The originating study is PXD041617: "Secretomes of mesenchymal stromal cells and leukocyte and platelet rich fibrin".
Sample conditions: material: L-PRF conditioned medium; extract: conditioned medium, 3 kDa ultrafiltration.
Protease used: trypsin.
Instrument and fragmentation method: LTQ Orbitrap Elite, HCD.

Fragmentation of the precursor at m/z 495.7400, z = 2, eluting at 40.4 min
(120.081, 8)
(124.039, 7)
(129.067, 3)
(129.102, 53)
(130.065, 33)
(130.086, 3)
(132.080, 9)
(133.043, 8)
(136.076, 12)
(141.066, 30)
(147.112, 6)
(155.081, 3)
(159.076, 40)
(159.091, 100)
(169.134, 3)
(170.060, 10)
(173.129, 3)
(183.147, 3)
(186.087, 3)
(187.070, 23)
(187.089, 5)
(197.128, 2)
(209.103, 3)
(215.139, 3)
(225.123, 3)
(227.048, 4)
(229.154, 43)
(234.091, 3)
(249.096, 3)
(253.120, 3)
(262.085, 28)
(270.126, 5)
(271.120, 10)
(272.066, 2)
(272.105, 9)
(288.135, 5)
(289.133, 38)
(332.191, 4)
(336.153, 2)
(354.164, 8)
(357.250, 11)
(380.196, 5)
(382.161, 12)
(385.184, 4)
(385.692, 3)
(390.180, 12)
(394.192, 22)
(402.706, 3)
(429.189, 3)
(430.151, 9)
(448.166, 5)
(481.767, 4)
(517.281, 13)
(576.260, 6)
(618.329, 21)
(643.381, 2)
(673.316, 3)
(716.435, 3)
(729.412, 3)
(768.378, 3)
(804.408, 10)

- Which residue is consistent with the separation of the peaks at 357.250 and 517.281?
  Here the gap is 160.031, a match for cysteine (C) with carbamidomethylation with its residue mass of 160.031.

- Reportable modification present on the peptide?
  Yes, the peptide is modified: carbamidomethylation on C5.

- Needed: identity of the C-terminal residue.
  That is leucine or isoleucine (L/I).

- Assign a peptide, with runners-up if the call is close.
  GEWTC(cam)KPI
Probability: 98%
Other candidates: none found

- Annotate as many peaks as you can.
  133.043 immonium C(cam); 159.076 a2; 159.091 immonium W; 187.070 b2; 229.154 y2; 234.091 TC(cam)-CO internal; 262.085 TC(cam) internal; 270.126 WT-H2O internal; 288.135 WT internal; 289.133 C(cam)K internal; 357.250 y3; 390.180 TC(cam)K internal; 394.192 y6-NH3²⁺; 402.706 y6²⁺; 448.166 WTC(cam) internal; 517.281 y4; 576.260 WTC(cam)K internal; 618.329 y5; 804.408 y6

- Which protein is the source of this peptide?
  Fibronectin (FN1, P02751), residues 175 to 182.

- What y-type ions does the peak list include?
  y2, y3, y4, y5 and y6.

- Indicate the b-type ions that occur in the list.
  b2.

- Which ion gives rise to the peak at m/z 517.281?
  It is y4 at m/z 517.281: the last 4 residues (CKPI), charge 1+.